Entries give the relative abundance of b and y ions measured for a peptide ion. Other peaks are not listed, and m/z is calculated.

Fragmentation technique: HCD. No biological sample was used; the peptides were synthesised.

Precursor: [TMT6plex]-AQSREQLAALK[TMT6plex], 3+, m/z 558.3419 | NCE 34
• 245.184  6 [y2(2+)]
• 280.702  4 [y3(2+)]
• 301.207  22 [b1]
• 336.703  52 [b4(2+)]
• 372.763  3 [y5(2+)]
• 376.276  100 [y1]
• 401.224  48 [b5(2+)]
• 429.266  20 [b2]
• 465.254  47 [b6(2+)]
• 489.360  71 [y2]
• 516.298  12 [b3]
• 521.796  39 [b7(2+)]
• 557.314  49 [b8(2+)]
• 560.397  95 [y3]
• 579.364  6 [y8(2+)]
• 592.833  52 [b9(2+)]
• 631.434  81 [y4]
• 649.375  29 [b10(2+)]
• 686.909  22 [y10(2+)]
• 744.518  20 [y5]
• 872.577  8 [y6]
• 1001.619  7 [y7]

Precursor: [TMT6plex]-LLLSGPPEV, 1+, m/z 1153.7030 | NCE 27
• 343.254  15 [b1]
• 344.182  3 [y3]
• 441.234  50 [y4]
• 456.338  40 [b2]
• 498.256  7 [y5]
• 569.422  78 [b3]
• 585.288  4 [y6]
• 656.454  87 [b4]
• 698.372  7 [y7]
• 713.476  100 [b5]
• 810.529  16 [b6]
• 811.456  9 [y8]
• 1036.624  28 [b8]

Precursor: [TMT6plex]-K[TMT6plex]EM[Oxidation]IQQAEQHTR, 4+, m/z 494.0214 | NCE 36
• 175.119  29 [y1]
• 207.116  13 [y3(2+)]
• 271.146  2 [y4(2+)]
• 276.167  30 [y2]
• 294.218  9 [b1(2+)]
• 335.667  2 [y5(2+)]
• 358.739  55 [b2(2+)]
• 371.186  3 [y6(2+)]
• 413.226  48 [y3]
• 432.257  100 [b3(2+)]
• 488.799  69 [b4(2+)]
• 541.284  53 [y4]
• 552.828  62 [b5(2+)]
• 616.857  29 [b6(2+)]
• 652.376  7 [b7(2+)]
• 670.327  52 [y5]
• 716.897  8 [b8(2+)]
• 741.364  44 [y6]
• 869.422  21 [y7]
• 997.481  3 [y8]
• 1104.649  2 [b5]

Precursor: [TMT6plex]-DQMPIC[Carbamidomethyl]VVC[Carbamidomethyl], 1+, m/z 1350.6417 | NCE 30
• 278.117  4 [y2]
• 345.197  21 [b1]
• 473.256  41 [b2]
• 537.216  3 [y4]
• 604.296  100 [b3]
• 701.349  16 [b4]
• 747.353  17 [y6]
• 814.433  40 [b5]
• 878.393  4 [y7]
• 974.464  44 [b6]
• 1006.452  2 [y8]
• 1073.532  54 [b7]
• 1172.600  58 [b8]

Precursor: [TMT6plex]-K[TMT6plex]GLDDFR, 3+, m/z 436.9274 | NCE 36
• 175.119  16 [y1]
• 294.218  2 [b1(2+)]
• 322.187  100 [y2]
• 322.728  3 [b2(2+)]
• 379.270  4 [b3(2+)]
• 436.784  22 [b4(2+)]
• 437.214  3 [y3]
• 494.297  86 [b5(2+)]
• 567.832  4 [b6(2+)]
• 722.347  3 [y6]

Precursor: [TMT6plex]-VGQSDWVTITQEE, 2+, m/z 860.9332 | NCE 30
• 148.060  22 [y1]
• 277.103  30 [y2]
• 405.162  22 [y3]
• 506.209  42 [y4]
• 601.351  11 [b4]
• 716.378  59 [b5]
• 902.457  61 [b6]
• 1001.525  100 [b7]
• 1102.573  66 [b8]
• 1215.657  60 [b9]
• 1316.705  19 [b10]

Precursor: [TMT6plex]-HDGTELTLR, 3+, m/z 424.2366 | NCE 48
• 175.119  82 [y1]
• 184.118  78 [b1(2+)]
• 241.632  48 [b2(2+)]
• 270.142  29 [b3(2+)]
• 288.203  19 [y2]
• 367.229  100 [b1]
• 389.251  37 [y3]
• 482.256  41 [b2]
• 502.335  22 [y4]
• 539.278  17 [b3]
• 631.377  8 [y5]
• 640.325  4 [b4]
• 769.368  2 [b5]

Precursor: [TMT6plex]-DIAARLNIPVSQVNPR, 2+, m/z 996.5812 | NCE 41
• 175.119  54 [y1]
• 272.172  72 [y2]
• 345.197  100 [b1]
• 386.215  14 [y3]
• 458.281  37 [b2]
• 485.283  12 [y4]
• 529.318  55 [b3]
• 548.837  6 [b8(2+)]
• 597.364  12 [b9(2+)]
• 600.355  23 [b4]
• 613.342  8 [y5]
• 646.898  15 [b10(2+)]
• 690.414  25 [b11(2+)]
• 696.907  8 [y12(2+)]
• 700.374  7 [y6]
• 732.426  9 [y13(2+)]
• 754.443  34 [b12(2+)]
• 756.457  15 [b5]
• 803.978  11 [b13(2+)]
• 824.486  82 [y15(2+)]
• 860.999  16 [b14(2+)]
• 896.495  71 [y8]
• 983.584  15 [b7]
• 1009.579  15 [y9]
• 1096.668  9 [b8]
• 1123.622  18 [y10]
• 1236.706  15 [y11]